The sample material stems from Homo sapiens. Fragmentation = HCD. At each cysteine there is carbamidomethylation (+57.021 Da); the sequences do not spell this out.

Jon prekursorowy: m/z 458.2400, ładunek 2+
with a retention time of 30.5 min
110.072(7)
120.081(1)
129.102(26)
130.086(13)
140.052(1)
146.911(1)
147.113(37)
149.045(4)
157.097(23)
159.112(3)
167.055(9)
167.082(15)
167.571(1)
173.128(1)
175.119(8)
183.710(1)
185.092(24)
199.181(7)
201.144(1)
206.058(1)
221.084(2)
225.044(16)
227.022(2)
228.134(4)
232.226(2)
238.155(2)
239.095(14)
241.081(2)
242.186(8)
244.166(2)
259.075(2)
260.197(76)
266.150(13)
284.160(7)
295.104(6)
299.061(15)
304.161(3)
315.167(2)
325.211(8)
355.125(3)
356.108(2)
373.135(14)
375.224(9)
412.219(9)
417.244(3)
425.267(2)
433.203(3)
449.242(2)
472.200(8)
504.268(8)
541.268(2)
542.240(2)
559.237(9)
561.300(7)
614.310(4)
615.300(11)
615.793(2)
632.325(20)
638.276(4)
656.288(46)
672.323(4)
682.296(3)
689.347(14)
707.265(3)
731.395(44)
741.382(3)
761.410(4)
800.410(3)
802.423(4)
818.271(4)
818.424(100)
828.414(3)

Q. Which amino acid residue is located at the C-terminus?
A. Lysine, symbol K.

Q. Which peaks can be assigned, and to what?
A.
  147.113 y1 +K
  260.197 y2 +I
  375.224 y3 +D
  504.268 y4 +Q(+0.98)
  632.325 y5 +Q
  731.395 y6 +V
  818.424 y7 +S
  185.092 b2 +PS
  284.160 b3 +V
  412.219 b4 +Q
  656.288 b6 +Q(+0.98)D
  129.102 y1-18
  130.086 y1-17
  242.186 y2-18
  614.310 y5-18
  615.300 y5-17
  800.410 y7-18
  167.082 b2-18
  266.150 b3-18
  638.276 b6-18
  157.097 a2
  449.242 precursor-18(2+)
  228.134 internal-VQ
  315.167 internal-SVQ
  373.135 internal-QQ(+0.98)D
  472.200 internal-VQQ(+0.98)D

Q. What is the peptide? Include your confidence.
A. PSVQQ(+0.98)DIK, probability 90%

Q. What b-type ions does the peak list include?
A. b2, b3, b4 and b6.

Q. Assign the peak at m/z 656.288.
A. m/z 656.288 = b6; the first 6 residues (PSVQQD), charge 1+.